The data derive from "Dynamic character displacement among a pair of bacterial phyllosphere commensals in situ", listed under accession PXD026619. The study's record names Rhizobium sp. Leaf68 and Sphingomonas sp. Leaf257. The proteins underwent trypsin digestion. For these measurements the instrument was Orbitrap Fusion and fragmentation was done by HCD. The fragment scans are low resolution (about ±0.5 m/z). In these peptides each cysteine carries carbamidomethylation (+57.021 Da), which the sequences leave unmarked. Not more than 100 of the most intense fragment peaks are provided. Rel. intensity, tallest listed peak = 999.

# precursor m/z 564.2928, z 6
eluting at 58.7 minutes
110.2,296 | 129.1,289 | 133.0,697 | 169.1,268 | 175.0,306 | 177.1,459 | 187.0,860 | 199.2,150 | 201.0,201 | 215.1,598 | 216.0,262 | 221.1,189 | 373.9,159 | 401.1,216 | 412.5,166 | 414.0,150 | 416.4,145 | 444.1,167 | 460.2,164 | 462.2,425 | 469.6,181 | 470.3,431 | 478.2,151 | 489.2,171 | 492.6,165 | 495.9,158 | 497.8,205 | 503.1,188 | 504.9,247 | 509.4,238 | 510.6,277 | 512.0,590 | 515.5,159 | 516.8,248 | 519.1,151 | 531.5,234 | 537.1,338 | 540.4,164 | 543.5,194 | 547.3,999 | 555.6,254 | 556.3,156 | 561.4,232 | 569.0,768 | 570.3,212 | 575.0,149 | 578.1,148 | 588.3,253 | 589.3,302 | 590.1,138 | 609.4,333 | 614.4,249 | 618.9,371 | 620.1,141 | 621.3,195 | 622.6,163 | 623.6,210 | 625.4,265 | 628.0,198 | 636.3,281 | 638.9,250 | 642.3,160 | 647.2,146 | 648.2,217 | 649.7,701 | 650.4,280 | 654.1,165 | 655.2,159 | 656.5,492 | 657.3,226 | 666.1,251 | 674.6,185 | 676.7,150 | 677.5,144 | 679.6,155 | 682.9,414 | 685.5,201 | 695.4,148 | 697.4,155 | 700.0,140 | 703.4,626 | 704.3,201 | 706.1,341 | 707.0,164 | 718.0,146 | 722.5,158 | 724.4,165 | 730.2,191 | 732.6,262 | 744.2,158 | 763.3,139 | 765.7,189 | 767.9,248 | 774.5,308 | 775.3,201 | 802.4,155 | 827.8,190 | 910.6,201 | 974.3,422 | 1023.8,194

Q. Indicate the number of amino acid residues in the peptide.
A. Residues: 32.

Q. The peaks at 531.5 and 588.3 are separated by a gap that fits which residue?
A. Gap of 56.8 observed, consistent with residue mass 57.0 for glycine (G).

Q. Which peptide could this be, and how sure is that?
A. VDVSQIKEHAEVVGADGVHVGTVDHVDGDRIK
Estimated probability: 0.99

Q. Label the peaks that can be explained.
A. y3+ (416.4); y4+ (531.5); y5+ (588.3); y6+ (703.4); y7+ (802.4); y8++ (470.3); y12++ (656.5); y13++ (706.1); y14++ (774.5); y16+++ (569.0); y19++ (974.3); y19+++ (649.7); y20++ (1023.8); y20+++ (682.9); b2+ (215.1); b4+ (401.1); b6+ (642.3); b11++ (618.9); b13++ (718.0); a2+ (187.0); imm. H (110.2); y6+ iso1 (704.3)

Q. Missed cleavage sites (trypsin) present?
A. Count: 2. Location: after K7 and R30.

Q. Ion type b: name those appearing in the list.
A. b2, b4, b6, b11 and b13.

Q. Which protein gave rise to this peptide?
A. DUF2171 domain-containing protein (N4G62_02225, A0ABU5LLP1, Sphingomonas sanguinis), residues 2 to 33.

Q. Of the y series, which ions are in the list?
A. y3, y4, y5, y6, y7, y8, y12, y13, y14, y16, y19 and y20.